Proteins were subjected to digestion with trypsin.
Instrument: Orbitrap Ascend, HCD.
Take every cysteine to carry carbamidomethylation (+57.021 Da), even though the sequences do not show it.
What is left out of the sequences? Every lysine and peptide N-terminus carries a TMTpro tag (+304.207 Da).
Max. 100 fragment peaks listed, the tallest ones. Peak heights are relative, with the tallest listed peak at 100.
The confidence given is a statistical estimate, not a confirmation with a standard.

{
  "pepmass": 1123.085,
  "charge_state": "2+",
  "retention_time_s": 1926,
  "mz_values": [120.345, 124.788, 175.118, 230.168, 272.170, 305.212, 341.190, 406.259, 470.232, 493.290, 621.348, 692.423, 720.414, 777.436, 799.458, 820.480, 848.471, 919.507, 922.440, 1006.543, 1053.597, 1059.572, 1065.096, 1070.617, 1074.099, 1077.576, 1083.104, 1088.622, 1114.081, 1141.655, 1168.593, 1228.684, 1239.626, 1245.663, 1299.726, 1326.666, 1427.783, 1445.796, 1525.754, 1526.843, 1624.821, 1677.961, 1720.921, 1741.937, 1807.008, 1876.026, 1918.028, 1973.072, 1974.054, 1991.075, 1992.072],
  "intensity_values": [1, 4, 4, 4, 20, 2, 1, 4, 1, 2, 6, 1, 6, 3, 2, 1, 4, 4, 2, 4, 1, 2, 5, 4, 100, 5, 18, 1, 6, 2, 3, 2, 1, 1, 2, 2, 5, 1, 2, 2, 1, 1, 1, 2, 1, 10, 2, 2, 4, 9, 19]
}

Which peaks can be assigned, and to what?
1074.099  prec-H3PO4(2+)
272.170  y2
1876.026  b14-H3PO4
1114.081  prec-H2O(2+)
720.414  b4
621.348  b3
1427.783  y12-H3PO4
1077.576  b9
848.471  b6
919.507  b7
406.259  b1
175.118  y1
1070.617  y7-H3PO4
1006.543  b8
1168.593  y7
777.436  b5
1525.754  y12
1228.684  y9-H3PO4
1059.572  b9-H2O
1741.937  y15-H3PO4
305.212  intact tag
1299.726  y10-H3PO4
1141.655  y8-H3PO4
1526.843  y13-H3PO4
1326.666  y9
493.290  b2
1973.072  b15-H3PO4
1677.961  b12
470.232  y4-H3PO4
341.190  y3-H3PO4
692.423  a4
1807.008  b13
1624.821  y13
820.480  a6
1245.663  b11
1239.626  y8

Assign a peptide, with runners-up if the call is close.
TSQVGAASAPAKES(ph)PR, very strong, 99%